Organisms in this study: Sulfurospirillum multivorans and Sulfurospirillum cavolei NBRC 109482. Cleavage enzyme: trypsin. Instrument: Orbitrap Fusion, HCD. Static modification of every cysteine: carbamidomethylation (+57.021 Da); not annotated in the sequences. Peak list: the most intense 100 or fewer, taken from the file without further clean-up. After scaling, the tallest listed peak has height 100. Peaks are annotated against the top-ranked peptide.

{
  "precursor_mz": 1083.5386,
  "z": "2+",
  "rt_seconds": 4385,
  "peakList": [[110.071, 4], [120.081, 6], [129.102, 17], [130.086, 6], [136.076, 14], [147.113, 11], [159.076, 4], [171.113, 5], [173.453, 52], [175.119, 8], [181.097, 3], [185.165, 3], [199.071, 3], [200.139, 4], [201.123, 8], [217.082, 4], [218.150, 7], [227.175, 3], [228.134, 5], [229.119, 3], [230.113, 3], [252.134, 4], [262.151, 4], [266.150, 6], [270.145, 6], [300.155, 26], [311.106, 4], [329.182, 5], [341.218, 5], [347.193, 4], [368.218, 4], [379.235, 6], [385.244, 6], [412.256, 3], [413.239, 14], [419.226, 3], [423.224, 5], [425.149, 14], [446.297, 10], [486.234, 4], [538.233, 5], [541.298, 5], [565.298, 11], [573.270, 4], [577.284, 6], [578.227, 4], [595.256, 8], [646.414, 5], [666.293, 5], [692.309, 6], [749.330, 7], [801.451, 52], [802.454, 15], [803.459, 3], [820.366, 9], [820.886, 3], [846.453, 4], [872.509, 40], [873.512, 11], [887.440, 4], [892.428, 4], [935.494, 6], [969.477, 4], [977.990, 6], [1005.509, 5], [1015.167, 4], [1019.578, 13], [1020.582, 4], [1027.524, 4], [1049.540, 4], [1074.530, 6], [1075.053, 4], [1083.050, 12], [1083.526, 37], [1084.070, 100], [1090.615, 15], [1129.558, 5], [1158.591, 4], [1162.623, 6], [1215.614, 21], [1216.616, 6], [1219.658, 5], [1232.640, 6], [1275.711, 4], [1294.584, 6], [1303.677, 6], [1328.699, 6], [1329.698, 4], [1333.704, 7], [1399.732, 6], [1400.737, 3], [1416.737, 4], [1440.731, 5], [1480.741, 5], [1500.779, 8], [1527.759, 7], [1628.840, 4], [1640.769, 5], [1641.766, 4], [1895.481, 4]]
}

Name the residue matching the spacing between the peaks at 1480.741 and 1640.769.
The step is 160.028; cysteine (C) with carbamidomethylation has residue mass 160.031 and matches it.

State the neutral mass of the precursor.
That works out to 2165.063 Da: (m/z − 1.00728) × 2.

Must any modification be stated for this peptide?
Yes, it has oxidation on M7.

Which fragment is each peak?
y8 872.509, b3 300.155, y1-H2O 129.102, y10 1090.615, b4 413.239, y9 1019.578, y1 147.113, y8 M+1 873.512, y4 446.297, y12 1333.704, y1-NH3 130.086, a4 385.244, b11 1294.584, immonium F 120.081, precursor-H2O 2+ 1074.530, y14 1640.769, y6 646.414, y11 1219.658, b2 171.113, y13 1480.741, y14 M+1 1641.766, y9 M+1 1020.582, y13-CH4SO 1416.737, y14 2+ 820.886

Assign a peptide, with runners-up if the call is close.
IGEILCM[Oxidation]NEAFPESISLVK
Probability correct: 90%
Probable second peptide in the scan: LVQAEVSHANILSIDTEEAK [z=2] - y2 218.150, b3 341.218, y3 347.193, b4 412.256, b5 541.298, y5 577.284, y6 692.309, y8 892.428, b9 935.494, y9 1005.509, b10 1049.540, b11 1162.623, y11 1232.640, b12 1275.711, y12 1303.677, y13 1440.731, y14 1527.759